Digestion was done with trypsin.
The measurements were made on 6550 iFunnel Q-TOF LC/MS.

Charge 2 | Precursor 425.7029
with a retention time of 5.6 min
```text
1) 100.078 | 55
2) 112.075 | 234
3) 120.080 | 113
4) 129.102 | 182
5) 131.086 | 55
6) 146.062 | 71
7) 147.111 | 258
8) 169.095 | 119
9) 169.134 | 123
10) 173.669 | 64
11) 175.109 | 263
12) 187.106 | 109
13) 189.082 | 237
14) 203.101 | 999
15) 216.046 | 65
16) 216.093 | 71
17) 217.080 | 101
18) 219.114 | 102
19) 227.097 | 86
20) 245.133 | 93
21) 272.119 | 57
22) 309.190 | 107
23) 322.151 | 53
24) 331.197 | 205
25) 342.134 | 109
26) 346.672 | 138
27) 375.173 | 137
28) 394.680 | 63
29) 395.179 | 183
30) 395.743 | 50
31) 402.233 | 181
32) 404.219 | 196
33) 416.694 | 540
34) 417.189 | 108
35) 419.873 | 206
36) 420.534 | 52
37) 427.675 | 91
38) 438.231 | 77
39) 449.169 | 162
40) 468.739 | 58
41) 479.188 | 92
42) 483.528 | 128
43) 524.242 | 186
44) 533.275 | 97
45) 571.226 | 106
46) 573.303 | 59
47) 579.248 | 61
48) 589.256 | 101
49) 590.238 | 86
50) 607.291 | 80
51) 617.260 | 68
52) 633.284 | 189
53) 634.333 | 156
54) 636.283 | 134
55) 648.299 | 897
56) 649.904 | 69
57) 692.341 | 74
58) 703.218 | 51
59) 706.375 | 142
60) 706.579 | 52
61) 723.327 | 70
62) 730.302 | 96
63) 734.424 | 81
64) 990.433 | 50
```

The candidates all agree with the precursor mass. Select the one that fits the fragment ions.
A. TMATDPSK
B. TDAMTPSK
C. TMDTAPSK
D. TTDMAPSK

TTDMAPSK, candidate D. Matched b and y fragment ions: 4 for A, 6 for B, 6 for C and 9 for D.

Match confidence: near certain, 99%
Peaks accounted for: 147.111 is y1, 331.197 is y3, 402.233 is y4, 533.275 is y5, 648.299 is y6, 375.173 is y7²⁺, 203.101 is b2, 449.169 is b4, 617.260 is b6, 129.102 is y1-H2O, 175.109 is a2, 416.694 is precursor-H2O²⁺, 417.189 is precursor-NH3²⁺, 169.095 is internal AP, 217.080 is internal TD